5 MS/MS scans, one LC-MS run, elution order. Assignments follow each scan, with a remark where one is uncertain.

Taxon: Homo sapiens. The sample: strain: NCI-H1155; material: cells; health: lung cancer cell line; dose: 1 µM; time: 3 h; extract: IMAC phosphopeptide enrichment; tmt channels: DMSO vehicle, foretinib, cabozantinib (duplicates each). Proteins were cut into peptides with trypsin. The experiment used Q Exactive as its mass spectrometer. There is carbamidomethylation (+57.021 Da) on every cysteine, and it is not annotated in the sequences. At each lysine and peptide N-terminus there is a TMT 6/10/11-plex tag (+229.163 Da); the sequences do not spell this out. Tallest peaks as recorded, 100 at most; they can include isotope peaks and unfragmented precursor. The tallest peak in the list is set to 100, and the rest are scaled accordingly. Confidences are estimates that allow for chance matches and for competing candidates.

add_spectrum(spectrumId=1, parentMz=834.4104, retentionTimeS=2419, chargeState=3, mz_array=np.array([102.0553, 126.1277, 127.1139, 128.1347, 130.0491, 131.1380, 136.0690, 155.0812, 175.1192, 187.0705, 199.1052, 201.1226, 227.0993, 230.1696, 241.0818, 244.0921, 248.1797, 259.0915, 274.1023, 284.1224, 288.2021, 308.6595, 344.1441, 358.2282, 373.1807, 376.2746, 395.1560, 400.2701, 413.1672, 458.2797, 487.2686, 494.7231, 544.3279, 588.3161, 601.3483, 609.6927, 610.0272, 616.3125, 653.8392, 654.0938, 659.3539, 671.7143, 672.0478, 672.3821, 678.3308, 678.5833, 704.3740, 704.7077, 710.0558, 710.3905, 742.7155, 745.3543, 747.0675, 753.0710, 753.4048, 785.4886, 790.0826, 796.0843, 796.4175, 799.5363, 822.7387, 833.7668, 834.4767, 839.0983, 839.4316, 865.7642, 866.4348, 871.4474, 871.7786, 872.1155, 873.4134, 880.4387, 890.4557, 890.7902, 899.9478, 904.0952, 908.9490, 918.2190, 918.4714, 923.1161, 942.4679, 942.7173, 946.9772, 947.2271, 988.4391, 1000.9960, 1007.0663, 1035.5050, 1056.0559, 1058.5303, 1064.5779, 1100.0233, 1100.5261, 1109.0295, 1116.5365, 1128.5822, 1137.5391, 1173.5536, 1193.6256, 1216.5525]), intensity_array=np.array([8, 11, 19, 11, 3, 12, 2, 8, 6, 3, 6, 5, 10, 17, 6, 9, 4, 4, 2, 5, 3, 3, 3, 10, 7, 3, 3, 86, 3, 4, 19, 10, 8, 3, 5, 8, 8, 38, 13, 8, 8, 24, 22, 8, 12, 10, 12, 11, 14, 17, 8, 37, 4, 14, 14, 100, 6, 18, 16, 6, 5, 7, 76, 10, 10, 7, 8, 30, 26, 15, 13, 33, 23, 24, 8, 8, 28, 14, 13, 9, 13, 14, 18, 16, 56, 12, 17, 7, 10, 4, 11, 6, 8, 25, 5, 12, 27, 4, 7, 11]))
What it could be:
1. QEEARREY(ph)PLSPDGHLHR selected as M+2 (0.20)
2. QEEARREYPLS(ph)PDGHLHR selected as M+2 (0.15)
Measured neutral mass: 2500.209 Da (M+2 peak)
Ions assigned for the first candidate: 175.1192 (y1), 918.4714 (y8), 942.4679 (y15++), 358.2282 (b1), 487.2686 (b2), 616.3125 (b3), 1128.5822 (b7), 588.3161 (a3), 102.0553 (immonium E), 230.1696 (tag ion), 126.1277 (tag reporter), 128.1347 (tag reporter), 131.1380 (tag reporter)

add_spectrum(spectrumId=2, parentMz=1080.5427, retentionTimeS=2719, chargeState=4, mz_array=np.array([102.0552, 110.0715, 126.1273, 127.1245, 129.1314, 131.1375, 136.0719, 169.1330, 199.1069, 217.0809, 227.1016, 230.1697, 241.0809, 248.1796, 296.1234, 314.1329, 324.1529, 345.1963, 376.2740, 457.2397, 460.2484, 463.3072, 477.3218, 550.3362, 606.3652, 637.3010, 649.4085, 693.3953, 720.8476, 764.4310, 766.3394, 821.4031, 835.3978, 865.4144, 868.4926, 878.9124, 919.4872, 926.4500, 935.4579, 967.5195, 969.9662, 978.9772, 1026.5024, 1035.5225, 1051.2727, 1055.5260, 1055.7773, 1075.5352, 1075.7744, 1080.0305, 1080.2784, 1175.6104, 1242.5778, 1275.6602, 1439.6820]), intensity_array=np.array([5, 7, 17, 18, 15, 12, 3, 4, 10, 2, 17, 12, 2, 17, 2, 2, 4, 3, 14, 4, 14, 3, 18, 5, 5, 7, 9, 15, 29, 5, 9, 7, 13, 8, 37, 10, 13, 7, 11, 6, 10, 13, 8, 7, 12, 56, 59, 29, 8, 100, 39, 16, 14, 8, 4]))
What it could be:
1. DRWPEVSPEDTQSLSLSEES(ph)PSKETSLDVSSK selected as M+2 (0.85)
Matched intensity: 81%
Species: Homo sapiens
Measured neutral mass: 4318.142 Da (M+2 peak)
Ions assigned: 376.2740 (y1), 463.3072 (y2), 550.3362 (y3), 649.4085 (y4), 764.4310 (y5), 868.4926 (y12++), 345.1963 (b1), 457.2397 (b5++), 720.8476 (b10++), 835.3978 (b12++), 878.9124 (b13++), 935.4579 (b14++), 978.9772 (b15++), 1035.5225 (b16++), 967.5195 (y14-H3PO4++), 1175.6104 (y18-H3PO4++), 1275.6602 (y20-H3PO4++), 926.4500 (b14-H2O++), 969.9662 (b15-H2O++), 1026.5024 (b16-H2O++), 1242.5778 (b20-H3PO4++), 1055.5260 (precursor-H3PO4++++), 1075.5352 (precursor-H2O++++), 1075.7744 (precursor-NH3++++), 1080.0305 (precursor++++), 199.1069 (int. PE-CO), 217.0809 (int. DT), 227.1016 (int. PE), 296.1234 (int. SPE-H2O), 314.1329 (int. SPE), 102.0552 (immonium E), 230.1697 (tag ion), 126.1273 (tag reporter), 127.1245 (tag reporter), 129.1314 (tag reporter), 131.1375 (tag reporter), 1055.7773 (precursor-H3PO4++++ M+1), 1080.2784 (precursor++++ M+1)

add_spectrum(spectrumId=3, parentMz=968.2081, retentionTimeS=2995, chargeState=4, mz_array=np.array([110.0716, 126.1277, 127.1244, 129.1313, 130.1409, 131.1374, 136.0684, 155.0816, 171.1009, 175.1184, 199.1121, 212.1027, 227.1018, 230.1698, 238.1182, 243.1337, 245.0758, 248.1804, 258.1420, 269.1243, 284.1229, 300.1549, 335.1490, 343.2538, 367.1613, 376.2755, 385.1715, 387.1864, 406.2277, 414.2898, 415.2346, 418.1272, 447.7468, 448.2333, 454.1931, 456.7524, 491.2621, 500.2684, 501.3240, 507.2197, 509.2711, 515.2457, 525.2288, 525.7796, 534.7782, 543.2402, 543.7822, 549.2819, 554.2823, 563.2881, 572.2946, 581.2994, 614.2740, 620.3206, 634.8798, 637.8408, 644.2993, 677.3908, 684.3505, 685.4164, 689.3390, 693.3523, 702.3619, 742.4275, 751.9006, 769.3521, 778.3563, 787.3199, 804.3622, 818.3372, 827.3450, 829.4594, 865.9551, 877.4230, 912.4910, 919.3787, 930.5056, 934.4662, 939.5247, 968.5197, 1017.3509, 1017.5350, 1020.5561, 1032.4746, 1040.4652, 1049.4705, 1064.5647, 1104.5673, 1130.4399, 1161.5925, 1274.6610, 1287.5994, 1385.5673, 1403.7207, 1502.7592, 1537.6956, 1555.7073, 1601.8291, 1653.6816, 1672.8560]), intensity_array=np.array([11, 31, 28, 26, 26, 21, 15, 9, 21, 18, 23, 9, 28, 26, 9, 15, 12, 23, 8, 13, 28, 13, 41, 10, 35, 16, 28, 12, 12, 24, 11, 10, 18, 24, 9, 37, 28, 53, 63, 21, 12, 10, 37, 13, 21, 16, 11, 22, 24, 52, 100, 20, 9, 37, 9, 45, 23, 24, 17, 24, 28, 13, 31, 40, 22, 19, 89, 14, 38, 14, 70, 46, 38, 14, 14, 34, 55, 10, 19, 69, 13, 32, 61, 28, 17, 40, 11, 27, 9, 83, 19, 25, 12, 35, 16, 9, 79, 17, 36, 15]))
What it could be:
1. LASPSGSTSSGLEVVAPEGTSAPGGGPGTLDDS(ph)ATICR selected as M+2 (0.98)
Matched intensity: 58%
Species: Homo sapiens
Measured neutral mass: 3868.803 Da (M+2 peak)
Ions assigned: 175.1184 (y1), 335.1490 (y2), 448.2333 (y3), 549.2819 (y4), 620.3206 (y5), 787.3199 (y6), 1017.3509 (y8), 1130.4399 (y9), 1385.5673 (y12), 1653.6816 (y16), 827.3450 (y16++), 343.2538 (b1), 414.2898 (b2), 501.3240 (b3), 685.4164 (b5), 742.4275 (b6), 829.4594 (b7), 930.5056 (b8), 1017.5350 (b9), 1104.5673 (b10), 1161.5925 (b11), 1274.6610 (b12), 1403.7207 (b13), 1502.7592 (b14), 1601.8291 (b15), 689.3390 (y6-H3PO4), 804.3622 (y7-H3PO4), 919.3787 (y8-H3PO4), 1032.4746 (y9-H3PO4), 1287.5994 (y12-H3PO4), 644.2993 (y12-H3PO4++), 1555.7073 (y16-H3PO4), 778.3563 (y16-H3PO4++), 818.3372 (y16-H2O++), 1049.4705 (y22-H3PO4++), 912.4910 (b8-H2O), 155.0816 (int. PG), 212.1027 (int. PGG), 227.1018 (int. PE), 243.1337 (int. LE), 258.1420 (int. SGL), 269.1243 (int. PGGG), 284.1229 (int. PEG), 300.1549 (int. GLE), 385.1715 (int. PEGT), 387.1864 (int. SGLE), 543.2402 (int. PEGTSA), 230.1698 (tag ion), 126.1277 (tag reporter), 127.1244 (tag reporter), 129.1313 (tag reporter), 130.1409 (tag reporter), 131.1374 (tag reporter)

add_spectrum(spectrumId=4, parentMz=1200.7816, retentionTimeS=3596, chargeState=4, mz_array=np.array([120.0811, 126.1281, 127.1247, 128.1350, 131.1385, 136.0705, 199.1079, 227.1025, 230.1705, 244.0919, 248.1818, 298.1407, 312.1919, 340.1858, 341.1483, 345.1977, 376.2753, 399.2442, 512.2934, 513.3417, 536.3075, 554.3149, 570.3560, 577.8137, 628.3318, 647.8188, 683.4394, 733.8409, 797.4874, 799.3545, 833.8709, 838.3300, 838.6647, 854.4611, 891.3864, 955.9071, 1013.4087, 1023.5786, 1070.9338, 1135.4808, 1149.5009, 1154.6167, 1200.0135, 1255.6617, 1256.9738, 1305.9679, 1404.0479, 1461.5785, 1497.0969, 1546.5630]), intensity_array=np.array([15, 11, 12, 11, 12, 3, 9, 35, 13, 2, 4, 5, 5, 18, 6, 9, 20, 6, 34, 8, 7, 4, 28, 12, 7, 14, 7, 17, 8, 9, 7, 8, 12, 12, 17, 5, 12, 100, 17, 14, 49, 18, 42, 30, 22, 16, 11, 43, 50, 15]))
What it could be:
1. DQCCSGKGDMS(ph)DEDDENEFFDAPEIITMPENLGHK selected as M+2 (0.95)
Matched intensity: 78%
Species: Homo sapiens
Measured neutral mass: 4799.097 Da (M+2 peak)
Ions assigned: 376.2753 (y1), 513.3417 (y2), 570.3560 (y3), 683.4394 (y4), 797.4874 (y5), 399.2442 (y5++), 1023.5786 (y7), 512.2934 (y7++), 1154.6167 (y8), 577.8137 (y8++), 1255.6617 (y9), 628.3318 (y9++), 854.4611 (y13++), 345.1977 (b1), 647.8188 (b7++), 733.8409 (b9++), 799.3545 (b10++), 1305.9679 (b18++), 833.8709 (b11-H3PO4++), 891.3864 (b12-H3PO4++), 955.9071 (b13-H3PO4++), 1013.4087 (b14-H3PO4++), 1070.9338 (b15-H3PO4++), 1404.0479 (b20-H3PO4++), 1461.5785 (b21-H3PO4++), 1497.0969 (b22-H3PO4++), 199.1079 (int. PE-CO), 227.1025 (int. PE), 244.0919 (int. EN), 298.1407 (int. APE), 340.1858 (int. PEI), 554.3149 (int. PEIIT), 120.0811 (immonium F), 230.1705 (tag ion), 126.1281 (tag reporter), 127.1247 (tag reporter), 128.1350 (tag reporter), 131.1385 (tag reporter)

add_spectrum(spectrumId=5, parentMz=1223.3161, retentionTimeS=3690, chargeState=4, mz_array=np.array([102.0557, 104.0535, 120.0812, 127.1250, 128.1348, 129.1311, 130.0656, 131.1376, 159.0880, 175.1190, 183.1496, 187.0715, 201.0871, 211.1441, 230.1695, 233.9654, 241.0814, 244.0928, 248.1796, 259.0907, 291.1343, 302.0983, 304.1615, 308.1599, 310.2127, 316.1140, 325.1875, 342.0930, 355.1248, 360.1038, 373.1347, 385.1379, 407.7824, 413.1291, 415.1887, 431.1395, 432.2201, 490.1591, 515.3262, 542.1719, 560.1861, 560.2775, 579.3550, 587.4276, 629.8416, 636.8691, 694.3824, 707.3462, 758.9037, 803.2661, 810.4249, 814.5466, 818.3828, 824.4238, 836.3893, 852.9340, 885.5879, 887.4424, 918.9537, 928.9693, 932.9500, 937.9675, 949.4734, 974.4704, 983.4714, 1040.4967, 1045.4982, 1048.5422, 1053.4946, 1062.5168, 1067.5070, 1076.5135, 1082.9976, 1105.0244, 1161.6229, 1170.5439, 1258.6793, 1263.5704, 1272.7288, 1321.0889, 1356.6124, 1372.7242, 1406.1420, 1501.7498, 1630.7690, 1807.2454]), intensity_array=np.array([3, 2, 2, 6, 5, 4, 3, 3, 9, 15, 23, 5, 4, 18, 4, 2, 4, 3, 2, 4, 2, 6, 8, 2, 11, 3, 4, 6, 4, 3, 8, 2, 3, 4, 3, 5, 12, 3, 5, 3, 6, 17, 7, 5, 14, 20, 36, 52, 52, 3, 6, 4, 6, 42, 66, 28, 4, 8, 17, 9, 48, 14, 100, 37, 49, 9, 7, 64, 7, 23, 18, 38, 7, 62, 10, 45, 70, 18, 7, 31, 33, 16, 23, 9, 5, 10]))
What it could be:
1. KINAGSQDDEMGCTWGM(ox)GEDAVEDDAEENPIVLEFQQER selected as M+3 (0.99)
Matched intensity: 76%
Species: Homo sapiens
Measured neutral mass: 4889.235 Da (M+3 peak)
Ions assigned: 175.1190 (y1), 304.1615 (y2), 432.2201 (y3), 560.2775 (y4), 707.3462 (y5), 836.3893 (y6), 949.4734 (y7), 1048.5422 (y8), 1161.6229 (y9), 1258.6793 (y10), 629.8416 (y10++), 1372.7242 (y11), 587.4276 (b1), 407.7824 (b3++), 885.5879 (b4), 515.3262 (b6++), 579.3550 (b7++), 1272.7288 (b8), 636.8691 (b8++), 694.3824 (b9++), 758.9037 (b10++), 824.4238 (b11++), 852.9340 (b12++), 932.9500 (b13++), 983.4714 (b14++), 1076.5135 (b15++), 1105.0244 (b16++), 415.1887 (y3-NH3), 818.3828 (y6-H2O), 974.4704 (b14-H2O++), 1067.5070 (b15-H2O++), 183.1496 (int. PI-CO), 187.0715 (int. GE), 201.0871 (int. AE), 211.1441 (int. PI), 241.0814 (int. EE-H2O), 244.0928 (int. QD), 259.0907 (int. EE), 302.0983 (int. GED), 310.2127 (int. PIV), 316.1140 (int. EDA), 325.1875 (int. NPI), 342.0930 (int. DDE-H2O), 355.1248 (int. EEN-H2O), 360.1038 (int. DDE), 373.1347 (int. EEN), 431.1395 (int. EDDA), 102.0557 (immonium E), 104.0535 (immonium M), 120.0812 (immonium F), 230.1695 (tag ion), 127.1250 (tag reporter), 128.1348 (tag reporter), 129.1311 (tag reporter), 131.1376 (tag reporter)